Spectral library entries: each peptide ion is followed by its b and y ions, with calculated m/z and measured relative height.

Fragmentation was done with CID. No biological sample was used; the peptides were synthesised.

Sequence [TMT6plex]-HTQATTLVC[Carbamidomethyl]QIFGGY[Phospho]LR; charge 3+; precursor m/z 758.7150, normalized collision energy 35
-----
m/z 288.203, intensità 0.04 y2
m/z 298.671, intensità 0.01 b3^2
m/z 334.190, intensità 0.03 b4^2
m/z 367.229, intensità 0.01 b1
m/z 384.714, intensità 0.01 b5^2
m/z 435.238, intensità 0.02 b6^2
m/z 468.277, intensità 0.01 b2
m/z 491.780, intensità 0.09 b7^2
m/z 517.247, intensità 0.02 y8^2
m/z 531.233, intensità 0.08 y3
m/z 541.314, intensità 0.13 b8^2
m/z 588.254, intensità 0.16 y4
m/z 596.335, intensità 0.02 b3
m/z 597.262, intensità 0.10 y9^2
m/z 621.329, intensità 0.09 b9^2
m/z 645.276, intensità 0.46 y5
m/z 646.797, intensità 0.28 y10^2
m/z 667.372, intensità 0.04 b4
m/z 685.358, intensità 0.45 b10^2
m/z 703.339, intensità 0.14 y11^2
m/z 741.900, intensità 1.00 b11^2
m/z 768.420, intensità 0.03 b5
m/z 792.344, intensità 0.51 y6
m/z 804.386, intensità 0.03 y13^2
m/z 815.435, intensità 0.48 b12^2
m/z 839.905, intensità 0.02 y14^2
m/z 843.945, intensità 0.25 b13^2
m/z 869.468, intensità 0.03 b6
m/z 872.456, intensità 0.17 b14^2
m/z 903.934, intensità 0.01 y15^2
m/z 905.428, intensità 0.13 y7
m/z 954.458, intensità 0.02 y16^2
m/z 982.552, intensità 0.05 b7
m/z 993.971, intensità 0.09 b15^2
m/z 1033.487, intensità 0.03 y8
m/z 1050.513, intensità 0.12 b16^2
m/z 1081.620, intensità 0.10 b8
m/z 1193.517, intensità 0.06 y9
m/z 1241.651, intensità 0.02 b9
m/z 1292.586, intensità 0.02 y10
-----

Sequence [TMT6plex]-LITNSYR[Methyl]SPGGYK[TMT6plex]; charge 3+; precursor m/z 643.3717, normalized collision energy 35
-----
m/z 188.642, intensità 0.03 y1^2
m/z 343.254, intensità 0.29 b1
m/z 375.721, intensità 0.20 y5^2
m/z 376.276, intensità 0.27 y1
m/z 419.237, intensità 0.13 y6^2
m/z 456.338, intensità 0.19 b2
m/z 504.295, intensità 0.08 y7^2
m/z 539.339, intensità 0.13 y2
m/z 546.324, intensità 0.44 b7^2
m/z 557.386, intensità 0.10 b3
m/z 585.827, intensità 0.06 y8^2
m/z 589.840, intensità 0.30 b8^2
m/z 596.361, intensità 0.22 y3
m/z 629.343, intensità 0.18 y9^2
m/z 653.382, intensità 0.30 y4
m/z 666.877, intensità 0.05 b10^2
m/z 671.429, intensità 0.14 b4
m/z 686.365, intensità 0.10 y10^2
m/z 695.388, intensità 0.06 b11^2
m/z 736.888, intensità 0.66 y11^2
m/z 750.435, intensità 1.00 y5
m/z 758.461, intensità 0.31 b5
m/z 776.920, intensità 0.09 b12^2
m/z 793.430, intensità 0.65 y12^2
m/z 837.467, intensità 0.51 y6
m/z 921.524, intensità 0.27 b6
m/z 1091.641, intensità 0.02 b7
m/z 1178.673, intensità 0.02 b8
-----

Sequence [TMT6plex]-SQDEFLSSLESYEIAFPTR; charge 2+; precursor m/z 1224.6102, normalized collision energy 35
-----
m/z 373.219, intensità 0.10 y3
m/z 445.261, intensità 0.10 b2
m/z 520.288, intensità 0.11 y4
m/z 542.277, intensità 0.03 y9^2
m/z 560.288, intensità 1.00 b3
m/z 591.325, intensità 0.16 y5
m/z 606.798, intensità 0.04 y10^2
m/z 663.340, intensità 0.01 y11^2
m/z 689.330, intensità 0.48 b4
m/z 704.409, intensità 0.28 y6
m/z 706.856, intensità 0.04 y12^2
m/z 806.914, intensità 0.01 y14^2
m/z 833.452, intensità 0.11 y7
m/z 836.399, intensità 0.40 b5
m/z 880.449, intensità 0.02 y15^2
m/z 944.970, intensità 0.01 y16^2
m/z 949.483, intensità 0.47 b6
m/z 996.515, intensità 0.10 y8
m/z 1036.515, intensità 0.21 b7
m/z 1066.513, intensità 0.03 y18^2
m/z 1083.547, intensità 0.41 y9
m/z 1123.547, intensità 0.10 b8
m/z 1212.589, intensità 0.08 y10
m/z 1236.631, intensità 0.06 b9
m/z 1325.674, intensità 0.13 y11
m/z 1365.674, intensità 0.32 b10
m/z 1412.706, intensità 0.22 y12
m/z 1452.706, intensità 0.08 b11
m/z 1499.738, intensità 0.35 y13
m/z 1612.822, intensità 0.17 y14
m/z 1615.769, intensità 0.10 b12
m/z 1744.812, intensità 0.14 b13
m/z 1759.890, intensità 0.09 y15
m/z 1857.896, intensità 0.11 b14
m/z 1888.933, intensità 0.18 y16
m/z 1928.933, intensità 0.08 b15
-----

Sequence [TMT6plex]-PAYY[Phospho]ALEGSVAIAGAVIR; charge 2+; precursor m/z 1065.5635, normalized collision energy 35
-----
m/z 327.223, intensità 0.03 b1
m/z 387.271, intensità 0.05 y3
m/z 398.260, intensità 0.17 b2
m/z 458.309, intensità 0.01 y4
m/z 478.798, intensità 0.04 y10^2
m/z 515.330, intensità 0.14 y5
m/z 561.323, intensità 0.13 b3
m/z 586.367, intensità 0.32 y6
m/z 628.372, intensità 0.03 y13^2
m/z 699.451, intensità 0.17 y7
m/z 770.488, intensità 0.31 y8
m/z 785.405, intensità 0.03 y15^2
m/z 804.353, intensità 0.18 b4
m/z 869.557, intensità 0.21 y9
m/z 875.390, intensità 0.26 b5
m/z 902.456, intensità 0.34 y17^2
m/z 956.589, intensità 0.24 y10
m/z 988.474, intensità 0.45 b6
m/z 1013.610, intensità 1.00 y11
m/z 1117.517, intensità 0.42 b7
m/z 1142.653, intensità 0.25 y12
m/z 1174.538, intensità 0.20 b8
m/z 1255.737, intensità 0.22 y13
m/z 1261.570, intensità 0.06 b9
m/z 1326.774, intensità 0.35 y14
m/z 1360.639, intensità 0.12 b10
m/z 1431.676, intensità 0.19 b11
m/z 1544.760, intensità 0.21 b12
m/z 1569.804, intensità 0.12 y15
m/z 1615.797, intensità 0.15 b13
m/z 1672.818, intensità 0.06 b14
m/z 1732.867, intensità 0.13 y16
m/z 1743.856, intensità 0.06 b15
m/z 1803.904, intensità 0.08 y17
m/z 1842.924, intensità 0.07 b16
m/z 1956.008, intensità 0.14 b17
-----

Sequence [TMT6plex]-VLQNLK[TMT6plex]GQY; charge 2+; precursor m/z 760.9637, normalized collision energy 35
-----
m/z 329.239, intensità 0.29 b1
m/z 362.713, intensità 0.02 y4^2
m/z 442.323, intensità 0.20 b2
m/z 476.277, intensità 0.05 y6^2
m/z 540.306, intensità 0.02 y7^2
m/z 570.381, intensità 0.22 b3
m/z 577.887, intensità 0.62 b6^2
m/z 596.848, intensità 0.15 y8^2
m/z 606.397, intensità 0.24 b7^2
m/z 670.427, intensità 1.00 b8^2
m/z 684.424, intensità 0.17 b4
m/z 724.419, intensità 0.20 y4
m/z 797.508, intensità 0.15 b5
m/z 837.503, intensità 0.15 y5
m/z 951.546, intensità 0.27 y6
m/z 1079.605, intensità 0.19 y7
m/z 1154.766, intensità 0.04 b6
m/z 1192.689, intensità 0.42 y8
m/z 1211.788, intensità 0.02 b7
-----

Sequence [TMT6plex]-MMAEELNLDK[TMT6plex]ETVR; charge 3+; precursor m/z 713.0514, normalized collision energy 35
-----
m/z 274.187, intensità 0.02 y2
m/z 361.211, intensità 0.12 b1
m/z 375.235, intensità 0.13 y3
m/z 431.271, intensità 1.00 y5^2
m/z 488.785, intensità 0.06 y6^2
m/z 492.251, intensità 0.12 b2
m/z 504.278, intensità 0.03 y4
m/z 545.327, intensità 0.06 y7^2
m/z 563.288, intensità 0.12 b3
m/z 602.348, intensità 0.08 y8^2
m/z 658.890, intensità 0.53 y9^2
m/z 692.331, intensità 0.47 b4
m/z 723.412, intensità 0.14 y10^2
m/z 787.933, intensità 0.08 y11^2
m/z 817.438, intensità 0.13 b10^2
m/z 821.373, intensità 0.40 b5
m/z 823.452, intensità 0.28 y12^2
m/z 861.536, intensità 0.10 y5
m/z 881.960, intensità 0.40 b11^2
m/z 888.972, intensità 0.40 y13^2
m/z 932.483, intensità 0.19 b12^2
m/z 934.458, intensità 0.13 b6
m/z 976.562, intensità 0.07 y6
m/z 982.018, intensità 0.30 b13^2
m/z 1048.500, intensità 0.12 b7
m/z 1089.646, intensità 0.02 y7
m/z 1161.584, intensità 0.03 b8
m/z 1203.689, intensità 0.03 y8
m/z 1276.611, intensità 0.30 b9
m/z 1316.774, intensità 0.01 y9
-----

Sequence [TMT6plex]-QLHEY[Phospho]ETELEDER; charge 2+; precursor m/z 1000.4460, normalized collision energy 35
-----
m/z 304.162, intensità 0.42 y2
m/z 358.229, intensità 0.31 b1
m/z 419.188, intensità 0.10 y3
m/z 446.206, intensità 0.06 y7^2
m/z 471.313, intensità 0.38 b2
m/z 548.231, intensità 0.12 y4
m/z 555.247, intensità 0.05 b6^2
m/z 608.372, intensità 0.28 b3
m/z 661.315, intensità 0.50 y5
m/z 670.292, intensità 0.10 b8^2
m/z 737.414, intensità 0.42 b4
m/z 765.293, intensità 0.06 y11^2
m/z 790.358, intensità 0.19 y6
m/z 791.355, intensità 0.14 b10^2
m/z 821.835, intensità 0.10 y12^2
m/z 848.869, intensità 0.11 b11^2
m/z 891.405, intensità 0.31 y7
m/z 913.390, intensità 0.14 b12^2
m/z 980.444, intensità 0.24 b5
m/z 1020.448, intensità 0.10 y8
m/z 1109.487, intensità 0.18 b6
m/z 1210.534, intensità 0.04 b7
m/z 1263.478, intensità 0.31 y9
m/z 1339.577, intensità 0.34 b8
m/z 1392.520, intensità 0.12 y10
m/z 1452.661, intensità 0.12 b9
m/z 1529.579, intensità 0.45 y11
m/z 1581.703, intensità 0.18 b10
m/z 1642.663, intensità 0.21 y12
m/z 1696.730, intensità 1.00 b11
m/z 1825.773, intensità 0.13 b12
-----

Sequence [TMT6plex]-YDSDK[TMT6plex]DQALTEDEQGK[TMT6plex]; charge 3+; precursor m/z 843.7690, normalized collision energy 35
-----
m/z 376.276, intensità 0.09 y1
m/z 393.234, intensità 0.09 b1
m/z 433.297, intensità 0.28 y2
m/z 508.260, intensità 0.47 b2
m/z 534.292, intensità 0.07 b5^2
m/z 561.356, intensità 0.26 y3
m/z 591.806, intensità 0.88 b6^2
m/z 595.292, intensità 0.03 b3
m/z 655.835, intensità 0.38 b7^2
m/z 674.351, intensità 0.03 y10^2
m/z 690.398, intensità 0.55 y4
m/z 691.354, intensità 0.97 b8^2
m/z 710.319, intensità 0.64 b4
m/z 747.896, intensità 0.67 b9^2
m/z 798.419, intensità 0.22 b10^2
m/z 805.425, intensità 0.29 y5
m/z 862.941, intensità 0.26 b11^2
m/z 920.454, intensità 1.00 b12^2
m/z 934.468, intensità 0.16 y6
m/z 984.976, intensità 0.34 b13^2
m/z 1011.523, intensità 0.50 y14^2
m/z 1035.516, intensità 0.36 y7
m/z 1049.005, intensità 0.22 b14^2
m/z 1069.037, intensità 0.03 y15^2
m/z 1077.516, intensità 0.07 b15^2
m/z 1148.600, intensità 0.10 y8
m/z 1182.604, intensità 0.07 b6
m/z 1219.637, intensità 0.07 y9
m/z 1347.695, intensità 0.19 y10
m/z 1381.700, intensità 0.02 b8
m/z 1462.722, intensità 0.02 y11
-----

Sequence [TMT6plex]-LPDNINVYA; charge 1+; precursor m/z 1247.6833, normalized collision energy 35
-----
m/z 440.307, intensità 0.03 b2
m/z 555.334, intensità 0.49 b3
m/z 669.377, intensità 0.19 b4
m/z 782.461, intensità 0.32 b5
m/z 896.504, intensità 0.70 b6
m/z 905.436, intensità 0.20 y8
m/z 995.572, intensità 1.00 b7
m/z 1158.636, intensità 0.71 b8
-----

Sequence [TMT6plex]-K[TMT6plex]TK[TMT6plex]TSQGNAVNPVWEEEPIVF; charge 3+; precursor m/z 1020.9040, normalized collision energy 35
-----
m/z 475.292, intensità 0.05 y4
m/z 573.894, intensità 0.01 b4^2
m/z 681.440, intensità 0.01 b6^2
m/z 733.377, intensità 0.04 y6
m/z 766.972, intensità 0.03 b8^2
m/z 802.490, intensità 0.03 b9^2
m/z 852.025, intensità 0.19 b10^2
m/z 909.046, intensità 0.33 b11^2
m/z 957.572, intensità 0.03 b12^2
m/z 1007.107, intensità 0.12 b13^2
m/z 1048.499, intensità 0.01 y8
m/z 1100.146, intensità 0.20 b14^2
m/z 1164.668, intensità 0.16 b15^2
m/z 1229.189, intensità 0.18 b16^2
m/z 1244.620, intensità 0.01 y10
m/z 1293.710, intensità 1.00 b17^2
m/z 1398.779, intensità 0.07 b19^2
-----

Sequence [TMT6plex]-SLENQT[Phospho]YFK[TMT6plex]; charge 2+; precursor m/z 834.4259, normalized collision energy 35
-----
m/z 317.202, intensità 0.08 b1
m/z 376.276, intensità 0.30 y1
m/z 430.286, intensità 0.10 b2
m/z 523.344, intensità 0.26 y2
m/z 559.329, intensità 0.29 b3
m/z 619.786, intensità 0.04 y7^2
m/z 673.372, intensità 0.15 b4
m/z 676.328, intensità 0.02 y8^2
m/z 686.407, intensità 1.00 y3
m/z 801.430, intensità 0.40 b5
m/z 867.422, intensità 0.07 y4
m/z 982.444, intensità 0.02 b6
m/z 995.480, intensità 0.02 y5
m/z 1109.523, intensità 0.13 y6
m/z 1145.508, intensità 0.02 b7
m/z 1238.566, intensità 0.02 y7
m/z 1292.576, intensità 0.13 b8
m/z 1351.650, intensità 0.04 y8
-----

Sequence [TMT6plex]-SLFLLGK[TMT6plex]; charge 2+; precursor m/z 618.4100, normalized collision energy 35
-----
m/z 317.202, intensità 0.32 b1
m/z 376.276, intensità 0.16 y1
m/z 403.771, intensità 0.02 y5^2
m/z 430.286, intensità 0.45 b2
m/z 433.297, intensità 1.00 y2
m/z 546.381, intensità 0.83 y3
m/z 577.355, intensità 0.75 b3
m/z 659.465, intensità 0.57 y4
m/z 690.439, intensità 0.77 b4
m/z 803.523, intensità 0.64 b5
m/z 806.534, intensità 0.60 y5
m/z 860.544, intensità 0.12 b6
m/z 919.618, intensità 0.28 y6
-----

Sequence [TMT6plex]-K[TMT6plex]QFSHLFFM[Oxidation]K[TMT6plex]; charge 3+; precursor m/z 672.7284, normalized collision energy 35
-----
m/z 376.276, intensità 0.02 y1
m/z 475.297, intensità 0.01 b4^2
m/z 523.311, intensità 0.01 y2
m/z 534.299, intensità 0.02 y6^2
m/z 543.827, intensità 0.09 b5^2
m/z 600.369, intensità 0.18 b6^2
m/z 651.349, intensità 1.00 y8^2
m/z 747.437, intensità 0.03 b8^2
m/z 817.448, intensità 0.05 y4
m/z 930.532, intensità 0.06 y5
-----